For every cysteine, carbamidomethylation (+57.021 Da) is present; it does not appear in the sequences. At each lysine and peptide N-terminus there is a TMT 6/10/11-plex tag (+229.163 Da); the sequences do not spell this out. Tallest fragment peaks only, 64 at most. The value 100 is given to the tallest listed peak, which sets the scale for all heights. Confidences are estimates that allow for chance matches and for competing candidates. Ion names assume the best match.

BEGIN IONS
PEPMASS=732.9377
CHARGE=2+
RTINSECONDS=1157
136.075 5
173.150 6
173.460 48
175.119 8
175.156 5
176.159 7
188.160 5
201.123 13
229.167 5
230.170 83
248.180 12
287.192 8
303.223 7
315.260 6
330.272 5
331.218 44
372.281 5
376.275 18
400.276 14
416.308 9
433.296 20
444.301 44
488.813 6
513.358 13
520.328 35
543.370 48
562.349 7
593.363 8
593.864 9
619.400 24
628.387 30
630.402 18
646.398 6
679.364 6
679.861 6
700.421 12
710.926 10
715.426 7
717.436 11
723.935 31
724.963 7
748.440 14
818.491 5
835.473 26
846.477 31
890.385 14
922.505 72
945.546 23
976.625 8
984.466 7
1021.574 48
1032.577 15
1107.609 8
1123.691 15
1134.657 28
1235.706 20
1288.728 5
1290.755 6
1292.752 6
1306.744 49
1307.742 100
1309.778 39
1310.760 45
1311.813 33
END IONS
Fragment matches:
ion	m/z
y1 +K	376.275
y2 +G	433.296
y3 +S	520.328
y4 +V	619.400
y5 +E	748.440
y6 +S	835.473
y7 +S	922.505
y8 +V	1021.574
y9 +I	1134.657
b1 +T	331.218
b2 +I	444.301
b3 +V	543.370
b4 +S	630.402
b5 +S	717.436
b6 +E	846.477
b7 +V	945.546
b8 +S	1032.577
a1	303.223
a2	416.308
parent-H2O 2+	723.935
cleaved tag	230.170
Putative peptide: TIVSSEVSGK (99%)
Modifications: only the fixed ones
Chemical formula: C58[13C]8H115N13[15N]2O21
Theoretical neutral mass: 1463.8601 Da
Backbone bonds with an ion: 9 of 9
Organism: Homo sapiens

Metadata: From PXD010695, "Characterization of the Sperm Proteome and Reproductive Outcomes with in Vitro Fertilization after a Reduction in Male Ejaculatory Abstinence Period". The material is from Homo sapiens. Experimental condition: material: sperm from semen; clinical group: normal. The proteins were cleaved with trypsin. For these measurements the instrument was Orbitrap Fusion and fragmentation was done by HCD.